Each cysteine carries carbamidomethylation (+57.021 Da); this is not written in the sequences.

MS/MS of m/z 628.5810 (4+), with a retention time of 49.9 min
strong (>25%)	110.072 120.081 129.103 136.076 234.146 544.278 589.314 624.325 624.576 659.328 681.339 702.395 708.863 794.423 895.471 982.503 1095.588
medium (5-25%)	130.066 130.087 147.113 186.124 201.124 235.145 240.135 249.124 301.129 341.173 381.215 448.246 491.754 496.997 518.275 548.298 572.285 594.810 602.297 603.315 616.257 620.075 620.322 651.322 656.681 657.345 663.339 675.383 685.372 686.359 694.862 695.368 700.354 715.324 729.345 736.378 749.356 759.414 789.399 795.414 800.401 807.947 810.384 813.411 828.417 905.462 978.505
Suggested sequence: KQNFALGKGDEEVISTLHYFSK
Estimated confidence: 99%
Mods: none; Molecular formula: C114H175N29O35; Monoisotopic mass: 2510.2805 Da; Mass error: +5.7 ppm; Matched intensity: 72%; Bond coverage: 15 of 21; Protein match: DCC-interacting protein 13-beta (APPL2, Q8NEU8); Location: 70-91; Organism: Homo sapiens; Observed mass: 2510.295 Da
Matched peaks: 110.072 imm. H, 120.081 imm. F, 129.103 y_1-18, 130.087 y_1-17, 136.076 imm. Y, 147.113 y_1, 186.124 int. GK, 201.124 int. IS, 234.146 y_2, 240.135 b_2-17, 301.129 int. HY, 341.173 y_5^2, 381.215 y_3, 491.754 y_8^2, 518.275 b_4, 544.278 y_4, 548.298 y_9^2, 572.285 b_5-17, 589.314 b_5, 594.810 b_11^2, 624.325 prec-17^4, 624.576 prec-17^4+i, 656.681 b_18^3, 659.328 b_12^2, 681.339 y_5, 685.372 b_6-17, 700.354 b_13-17^2, 702.395 b_6, 708.863 b_13^2, 759.414 b_7, 794.423 y_6, 800.401 b_15-17^2, 895.471 y_7, 905.462 y_16^2, 982.503 y_8, 1095.588 y_9

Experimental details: Species sampled: Homo sapiens. Fragmentation method: HCD.